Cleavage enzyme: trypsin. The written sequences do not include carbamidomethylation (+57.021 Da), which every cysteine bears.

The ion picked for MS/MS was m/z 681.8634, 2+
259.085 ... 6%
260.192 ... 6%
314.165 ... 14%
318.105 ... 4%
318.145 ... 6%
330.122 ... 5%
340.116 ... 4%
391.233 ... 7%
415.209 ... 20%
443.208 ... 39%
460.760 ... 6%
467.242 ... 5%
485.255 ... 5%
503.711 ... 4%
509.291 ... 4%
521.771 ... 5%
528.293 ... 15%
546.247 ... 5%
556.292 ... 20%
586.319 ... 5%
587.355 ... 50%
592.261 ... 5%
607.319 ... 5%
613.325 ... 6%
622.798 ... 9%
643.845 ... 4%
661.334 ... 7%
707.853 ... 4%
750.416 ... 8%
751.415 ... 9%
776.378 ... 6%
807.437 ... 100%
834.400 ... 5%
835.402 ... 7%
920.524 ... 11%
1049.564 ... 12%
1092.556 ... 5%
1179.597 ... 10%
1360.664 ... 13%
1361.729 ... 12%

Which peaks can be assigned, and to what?
260.192 → y2
391.233 → y3
587.355 → y5
750.416 → y6
807.437 → y7
920.524 → y8
460.760 → y8^2
1049.564 → y9
314.165 → b3
443.208 → b4
556.292 → b5
613.325 → b6
776.378 → b7
318.145 → int GYP

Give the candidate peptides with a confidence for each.
LAEEIGYPVMIK
Probability correct: 0.99

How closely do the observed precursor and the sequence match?
With a calculated m/z of 681.8705, the error comes to -10.4 ppm.

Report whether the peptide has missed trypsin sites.
None present.

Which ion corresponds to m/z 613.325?
m/z 613.325 is labelled b6, which refers to the first 6 residues (LAEEIG), charge 1+.